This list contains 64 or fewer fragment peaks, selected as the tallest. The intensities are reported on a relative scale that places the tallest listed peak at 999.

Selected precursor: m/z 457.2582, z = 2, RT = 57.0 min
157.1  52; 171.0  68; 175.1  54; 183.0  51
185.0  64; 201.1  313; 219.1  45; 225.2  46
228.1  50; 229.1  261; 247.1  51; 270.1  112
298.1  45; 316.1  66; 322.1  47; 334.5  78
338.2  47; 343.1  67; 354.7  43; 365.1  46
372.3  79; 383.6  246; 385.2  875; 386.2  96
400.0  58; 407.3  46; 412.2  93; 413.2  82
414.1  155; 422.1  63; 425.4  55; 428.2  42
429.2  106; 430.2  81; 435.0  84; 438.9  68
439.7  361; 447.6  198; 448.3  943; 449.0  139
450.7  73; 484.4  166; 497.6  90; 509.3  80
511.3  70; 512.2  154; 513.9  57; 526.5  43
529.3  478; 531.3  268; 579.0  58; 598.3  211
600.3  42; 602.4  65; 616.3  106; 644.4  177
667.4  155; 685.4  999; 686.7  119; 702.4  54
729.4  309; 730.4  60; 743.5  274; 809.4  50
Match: DLSNVPLR (almost certain, 99%)
Formula: C39H68N12O13
Precursor mass error: -1.1 ppm
Intensity explained: 54%
Protein: serine-type D-Ala-D-Ala carboxypeptidase (HNR31_003774, A0A7V9ZA98)
Residues: 105-112
Organism: Thermaerobacillus caldiproteolyticus
Fragment ions: 685.4 y6, 448.3 p-H2O++, 385.2 y3, 529.3 b5, 201.1 a2, 229.1 b2, 598.3 y5, 484.4 y4, 667.4 y6-H2O, 512.2 b5-NH3, 270.1 y2-H2O, 386.2 y3 isotope, 412.2 b4-H2O, 430.2 b4, 511.3 b5-H2O, 316.1 b3, 175.1 y1, 157.1 y1-H2O, 298.1 b3-H2O

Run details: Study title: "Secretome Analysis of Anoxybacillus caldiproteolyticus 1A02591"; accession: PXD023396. In terms of species, the sample is from Thermaerobacillus caldiproteolyticus. Recorded for this sample: strain: 1A02591; material: culture supernatant (secretome); medium: casein medium (0.3% casein, 0.2% yeast extract, artificial seawater, pH 7.5); time: 12 h growth at 55°C; extract: TCA/acetone precipitated proteins, trypsin digest; genome: JAEILW000000000. Proteins were cut into peptides with trypsin. Instrument and fragmentation method: LTQ Orbitrap Elite, CID. Fragment m/z values are accurate only to about 0.5.